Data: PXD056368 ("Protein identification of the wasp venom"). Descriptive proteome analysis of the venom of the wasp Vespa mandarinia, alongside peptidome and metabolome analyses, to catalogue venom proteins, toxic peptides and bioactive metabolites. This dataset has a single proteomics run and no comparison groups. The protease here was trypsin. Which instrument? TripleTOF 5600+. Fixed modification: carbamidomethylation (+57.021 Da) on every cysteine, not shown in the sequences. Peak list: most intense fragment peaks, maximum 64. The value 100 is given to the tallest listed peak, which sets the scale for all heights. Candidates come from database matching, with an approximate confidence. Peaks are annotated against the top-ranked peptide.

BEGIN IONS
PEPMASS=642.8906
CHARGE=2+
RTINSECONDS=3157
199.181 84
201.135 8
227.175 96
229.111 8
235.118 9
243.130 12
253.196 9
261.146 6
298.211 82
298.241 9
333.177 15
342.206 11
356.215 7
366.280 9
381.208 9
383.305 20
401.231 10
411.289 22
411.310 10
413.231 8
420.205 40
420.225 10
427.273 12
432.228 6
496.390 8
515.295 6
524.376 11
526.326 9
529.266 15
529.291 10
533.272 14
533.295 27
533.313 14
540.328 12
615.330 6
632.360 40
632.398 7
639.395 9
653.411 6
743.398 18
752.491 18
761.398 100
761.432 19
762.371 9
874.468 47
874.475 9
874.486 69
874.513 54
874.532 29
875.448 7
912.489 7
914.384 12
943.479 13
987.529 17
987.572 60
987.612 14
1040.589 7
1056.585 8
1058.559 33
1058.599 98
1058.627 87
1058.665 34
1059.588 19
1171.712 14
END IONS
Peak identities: [(333.18, "y3 +GEK"), (420.21, "y4 +S"), (533.30, "y5 +L"), (632.36, "y6 +V"), (761.40, "y7 +E"), (381.21, "y7++"), (874.49, "y8 +L"), (987.57, "y9 +L"), (1058.60, "y10 +A"), (1171.71, "y11 +L"), (227.18, "b2 +LL"), (298.21, "b3 +A"), (411.29, "b4 +L"), (524.38, "b5 +L"), (653.41, "b6 +E"), (752.49, "b7 +V"), (615.33, "y6-NH3"), (743.40, "y7-H2O"), (1040.59, "y10-H2O"), (199.18, "a2"), (356.22, "internal-LLE")]
Plausible peptides:
- LLALLEVLSGEK - 99%
Formula: C59H105N13O18; Intensity explained: 55%; Precursor neutral mass: 1283.767 Da; Order not fixed by the main ion series: G10-K12